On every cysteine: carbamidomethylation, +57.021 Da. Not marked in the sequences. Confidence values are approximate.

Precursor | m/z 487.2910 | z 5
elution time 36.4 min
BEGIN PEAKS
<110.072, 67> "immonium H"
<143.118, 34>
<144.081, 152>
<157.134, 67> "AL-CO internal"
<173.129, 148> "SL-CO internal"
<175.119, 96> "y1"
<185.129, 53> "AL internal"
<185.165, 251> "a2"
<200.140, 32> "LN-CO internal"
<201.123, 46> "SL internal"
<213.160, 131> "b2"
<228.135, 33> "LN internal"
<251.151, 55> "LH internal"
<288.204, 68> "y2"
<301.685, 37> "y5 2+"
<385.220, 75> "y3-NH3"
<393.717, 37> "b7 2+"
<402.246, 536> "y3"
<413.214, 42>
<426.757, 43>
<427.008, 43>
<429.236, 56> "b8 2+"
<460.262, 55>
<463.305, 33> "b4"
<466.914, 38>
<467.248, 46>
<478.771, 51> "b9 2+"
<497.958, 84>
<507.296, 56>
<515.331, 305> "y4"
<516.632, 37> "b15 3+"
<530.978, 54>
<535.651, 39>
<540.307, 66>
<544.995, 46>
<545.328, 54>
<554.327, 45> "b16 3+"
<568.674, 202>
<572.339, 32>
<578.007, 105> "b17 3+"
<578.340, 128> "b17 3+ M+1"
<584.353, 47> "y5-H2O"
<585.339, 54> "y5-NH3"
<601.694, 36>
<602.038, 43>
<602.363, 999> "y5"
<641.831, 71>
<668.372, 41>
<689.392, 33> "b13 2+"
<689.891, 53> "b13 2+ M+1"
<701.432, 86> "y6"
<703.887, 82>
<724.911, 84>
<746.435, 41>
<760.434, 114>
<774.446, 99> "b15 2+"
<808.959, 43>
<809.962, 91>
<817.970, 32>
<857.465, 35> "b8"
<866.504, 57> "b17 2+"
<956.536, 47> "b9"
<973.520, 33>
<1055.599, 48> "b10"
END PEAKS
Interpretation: VILHGEHAVVHGKVALAVSLNLR, 99%
Calculated monoisotopic mass: 2431.4176 Da
From protein: Mevalonate kinase (MVK, Q03426)
Position in protein: 14-36
Neutral mass: 2431.419 Da
Residues whose order the peaks leave open: V1-I2, L3-H4, G5-H7, H11-K13, V14-A15

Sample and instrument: The sample was sourced from Homo sapiens. The protein sample was treated with trypsin for digestion. Fragmented using HCD.